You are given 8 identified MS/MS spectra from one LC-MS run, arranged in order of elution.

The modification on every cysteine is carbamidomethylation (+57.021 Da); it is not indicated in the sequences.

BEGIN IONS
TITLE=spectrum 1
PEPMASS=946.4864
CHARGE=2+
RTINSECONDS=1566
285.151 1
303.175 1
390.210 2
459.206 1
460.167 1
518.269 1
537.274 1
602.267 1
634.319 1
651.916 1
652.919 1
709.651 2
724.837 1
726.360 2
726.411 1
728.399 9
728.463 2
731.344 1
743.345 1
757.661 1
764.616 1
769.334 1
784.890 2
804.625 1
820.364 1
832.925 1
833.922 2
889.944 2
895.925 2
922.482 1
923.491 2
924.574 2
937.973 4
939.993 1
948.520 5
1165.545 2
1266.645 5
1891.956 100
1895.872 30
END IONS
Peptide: LNVNGGACALGHPIGASGAR (90%)
Peak labels: 303.175 = y3 | 390.210 = y4 | 518.269 = y6 | 537.274 = b6-H2O | 726.360 = y16 2+ | 728.399 = y8 | 769.334 = b8-NH3 | 832.925 = y18 2+ | 889.944 = y19 2+ | 922.482 = y10 | 937.973 = prec-NH3 2+ | 1266.645 = y13 | 1891.956 = prec

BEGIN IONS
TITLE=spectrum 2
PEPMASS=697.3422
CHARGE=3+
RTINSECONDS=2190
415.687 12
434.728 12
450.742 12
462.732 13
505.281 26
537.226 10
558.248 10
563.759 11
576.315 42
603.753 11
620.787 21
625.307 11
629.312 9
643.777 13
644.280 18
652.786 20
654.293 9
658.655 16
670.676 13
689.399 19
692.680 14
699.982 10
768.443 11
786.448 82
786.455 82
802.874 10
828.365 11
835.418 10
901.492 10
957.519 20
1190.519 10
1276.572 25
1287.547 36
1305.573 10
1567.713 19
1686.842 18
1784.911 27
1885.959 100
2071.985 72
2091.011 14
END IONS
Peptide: GM(ox)TVAAHGSTFGGNPLAMAVGK (90%)
Peak labels: 505.281 = y5 | 558.248 = b12-H2O 2+ | 576.315 = y6 | 643.777 = b14-H2O 2+ | 644.280 = b14-NH3 2+ | 652.786 = b14 2+ | 689.399 = y7 | 786.455 = y8 | 828.365 = b9 | 957.519 = y10 | 1190.519 = b13 | 1287.547 = b14-NH3 | 1567.713 = b17-H2O | 1784.911 = y19 | 1885.959 = y20

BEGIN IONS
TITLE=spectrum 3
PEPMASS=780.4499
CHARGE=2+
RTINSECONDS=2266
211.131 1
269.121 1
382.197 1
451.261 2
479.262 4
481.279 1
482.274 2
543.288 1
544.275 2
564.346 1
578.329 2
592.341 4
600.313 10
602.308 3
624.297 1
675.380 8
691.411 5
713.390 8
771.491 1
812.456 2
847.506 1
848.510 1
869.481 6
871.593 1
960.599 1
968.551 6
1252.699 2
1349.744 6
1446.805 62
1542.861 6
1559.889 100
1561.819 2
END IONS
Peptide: LPPNGIVGVIGPNGAGK (99%)
Peak labels: 479.262 = b5 | 481.279 = internal-PNGIV | 543.288 = y6 | 564.346 = a6 | 578.329 = internal-PPNGIV | 592.341 = b6 | 600.313 = y7 | 675.380 = y15 2+ | 691.411 = b7 | 713.390 = y8 | 812.456 = y9 | 847.506 = b9 | 869.481 = y10 | 960.599 = b10 | 968.551 = y11 | 1252.699 = y14 | 1349.744 = y15 | 1446.805 = y16 | 1559.889 = prec

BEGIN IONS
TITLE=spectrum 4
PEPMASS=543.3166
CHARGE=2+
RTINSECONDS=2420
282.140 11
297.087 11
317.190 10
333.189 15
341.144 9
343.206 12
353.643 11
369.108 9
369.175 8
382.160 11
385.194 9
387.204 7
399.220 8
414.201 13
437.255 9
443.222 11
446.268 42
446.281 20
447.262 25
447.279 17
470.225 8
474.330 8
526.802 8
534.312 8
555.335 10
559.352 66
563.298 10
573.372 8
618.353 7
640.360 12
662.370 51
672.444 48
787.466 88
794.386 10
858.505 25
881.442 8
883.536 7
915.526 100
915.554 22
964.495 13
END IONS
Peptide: GLGADLLIGTR (99%)
Peak labels: 333.189 = y3 | 414.201 = b5 | 446.268 = y4 | 534.312 = prec-H2O 2+ | 559.352 = y5 | 640.360 = b7 | 672.444 = y6 | 787.466 = y7 | 858.505 = y8 | 915.526 = y9

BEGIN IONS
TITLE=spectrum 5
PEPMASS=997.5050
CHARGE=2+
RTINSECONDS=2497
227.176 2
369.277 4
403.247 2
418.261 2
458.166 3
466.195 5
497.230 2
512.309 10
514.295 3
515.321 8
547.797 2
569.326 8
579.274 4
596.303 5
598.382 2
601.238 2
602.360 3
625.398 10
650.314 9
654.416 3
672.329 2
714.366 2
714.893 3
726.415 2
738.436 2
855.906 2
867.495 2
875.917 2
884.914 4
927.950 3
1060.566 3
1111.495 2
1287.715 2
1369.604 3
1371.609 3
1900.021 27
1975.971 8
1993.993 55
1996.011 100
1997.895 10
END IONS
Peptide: IIGIDLGTTNSCVAIM(ox)DGK (90%)
Peak labels: 227.176 = b2 | 466.195 = y4 | 512.309 = b5 | 579.274 = y5 | 625.398 = b6 | 650.314 = y6 | 855.906 = y16 2+ | 875.917 = y17-NH3 2+ | 1369.604 = y13 | 1993.993 = prec

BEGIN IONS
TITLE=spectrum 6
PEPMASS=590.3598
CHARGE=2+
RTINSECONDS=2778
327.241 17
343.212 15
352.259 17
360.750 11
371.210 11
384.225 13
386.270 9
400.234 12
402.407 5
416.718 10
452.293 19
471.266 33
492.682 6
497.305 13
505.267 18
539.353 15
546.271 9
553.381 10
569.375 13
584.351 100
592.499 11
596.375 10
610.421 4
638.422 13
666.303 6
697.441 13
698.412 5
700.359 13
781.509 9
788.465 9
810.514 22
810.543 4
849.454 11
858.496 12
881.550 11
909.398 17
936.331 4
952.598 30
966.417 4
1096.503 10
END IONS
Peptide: GAVAALLLAGAPR (99%)
Peak labels: 343.212 = y3 | 400.234 = y4 | 471.266 = y5 | 584.351 = y6 | 596.375 = b7 | 697.441 = y7 | 810.514 = y8 | 881.550 = y9 | 952.598 = y10

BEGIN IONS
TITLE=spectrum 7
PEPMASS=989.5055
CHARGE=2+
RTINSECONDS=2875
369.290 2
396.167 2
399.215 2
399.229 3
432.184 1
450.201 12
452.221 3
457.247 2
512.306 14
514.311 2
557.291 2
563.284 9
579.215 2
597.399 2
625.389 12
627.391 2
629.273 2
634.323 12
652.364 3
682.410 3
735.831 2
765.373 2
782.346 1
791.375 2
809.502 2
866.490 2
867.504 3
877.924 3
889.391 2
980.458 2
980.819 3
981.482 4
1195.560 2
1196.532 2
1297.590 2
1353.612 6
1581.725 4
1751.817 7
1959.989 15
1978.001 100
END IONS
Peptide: IIGIDLGTTNSCVAIMDGK (99%)
Peak labels: 432.184 = y4-H2O | 450.201 = y4 | 512.306 = b5 | 563.284 = y5 | 597.399 = a6 | 625.389 = b6 | 634.323 = y6 | 682.410 = b7 | 782.346 = y15-H2O 2+ | 791.375 = y15 2+ | 866.490 = b9-H2O | 980.458 = y9 | 1195.560 = y11 | 1353.612 = y13 | 1581.725 = y15 | 1751.817 = y17 | 1978.001 = prec

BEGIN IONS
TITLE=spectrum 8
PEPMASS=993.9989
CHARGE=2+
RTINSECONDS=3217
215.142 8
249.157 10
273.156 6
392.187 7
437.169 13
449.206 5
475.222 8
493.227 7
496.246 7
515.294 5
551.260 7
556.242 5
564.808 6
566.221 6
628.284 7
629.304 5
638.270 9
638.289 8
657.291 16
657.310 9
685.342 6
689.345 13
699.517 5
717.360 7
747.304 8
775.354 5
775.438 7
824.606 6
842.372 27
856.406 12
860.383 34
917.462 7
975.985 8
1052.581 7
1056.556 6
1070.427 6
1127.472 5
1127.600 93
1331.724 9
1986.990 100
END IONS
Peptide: LYDTYGFPLDLTQDAVR (90%)
Peak labels: 249.157 = a2 | 392.187 = b3 | 475.222 = b4-H2O | 493.227 = b4 | 638.289 = b5-H2O | 689.345 = y6 | 842.372 = b7-H2O | 860.383 = b7 | 917.462 = y8 | 1127.600 = y10

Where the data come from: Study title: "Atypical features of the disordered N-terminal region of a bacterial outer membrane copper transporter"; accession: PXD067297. The sample is from Caulobacter vibrioides NA1000. Experimental condition: strain: NA1000; medium: PYE. Digested with trypsin. Acquired on timsTOF Pro.